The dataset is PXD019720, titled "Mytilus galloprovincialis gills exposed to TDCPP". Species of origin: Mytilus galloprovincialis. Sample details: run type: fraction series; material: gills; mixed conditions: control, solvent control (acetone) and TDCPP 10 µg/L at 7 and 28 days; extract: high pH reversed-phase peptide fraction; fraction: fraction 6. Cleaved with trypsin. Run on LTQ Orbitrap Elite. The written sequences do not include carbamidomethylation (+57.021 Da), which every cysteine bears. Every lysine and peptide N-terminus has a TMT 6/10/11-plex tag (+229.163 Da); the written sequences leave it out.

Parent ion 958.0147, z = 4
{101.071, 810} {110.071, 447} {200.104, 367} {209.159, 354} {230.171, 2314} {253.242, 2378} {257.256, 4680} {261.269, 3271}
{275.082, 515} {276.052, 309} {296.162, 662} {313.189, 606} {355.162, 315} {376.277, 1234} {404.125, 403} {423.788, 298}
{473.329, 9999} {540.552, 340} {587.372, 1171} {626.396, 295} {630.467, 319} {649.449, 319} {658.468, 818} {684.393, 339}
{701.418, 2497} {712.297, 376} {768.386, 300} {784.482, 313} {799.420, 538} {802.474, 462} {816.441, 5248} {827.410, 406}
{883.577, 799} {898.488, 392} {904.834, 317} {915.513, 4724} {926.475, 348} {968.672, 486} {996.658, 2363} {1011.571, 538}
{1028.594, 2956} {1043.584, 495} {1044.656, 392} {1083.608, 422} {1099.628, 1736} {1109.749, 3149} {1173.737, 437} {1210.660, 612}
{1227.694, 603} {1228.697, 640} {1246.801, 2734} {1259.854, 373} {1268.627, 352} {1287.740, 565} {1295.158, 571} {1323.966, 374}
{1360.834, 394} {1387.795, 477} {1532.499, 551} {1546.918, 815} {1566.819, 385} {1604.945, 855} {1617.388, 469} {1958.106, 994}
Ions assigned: 101.071 is Imm-Q; 110.071 is Imm-H; 200.104 is int QA; 230.171 is whole tag; 275.082 is int CGG; 313.189 is int LQA; 355.162 is int PEQ; 376.277 is y1; 404.125 is int CGGE; 473.329 is y2; 587.372 is y3; 630.467 is a2; 658.468 is b2; 684.393 is y4-NH3; 701.418 is y4; 799.420 is y5-NH3; 802.474 is b11++; 816.441 is y5; 883.577 is b4; 898.488 is y6-NH3; 915.513 is y6; 968.672 is a5; 996.658 is b5; 1011.571 is y7-NH3; 1028.594 is y7; 1043.584 is b15++; 1099.628 is y8; 1109.749 is b6; 1210.660 is y9-NH3; 1227.694 is y9; 1228.697 is y9 iso1; 1246.801 is b7; 1360.834 is b9; 1546.918 is b10; 1566.819 is y13-NH3; 1958.106 is b14
First choice: AKPQILHGGWGPEQQCGGELQALVDNNPK
Estimated confidence: 0.99
Competing matches: -
Mods: only the fixed ones
Calculated mass: 3828.0350 Da
Share of listed intensity explained: 72%
Species: Mytilus galloprovincialis
Measured neutral mass: 3828.030 Da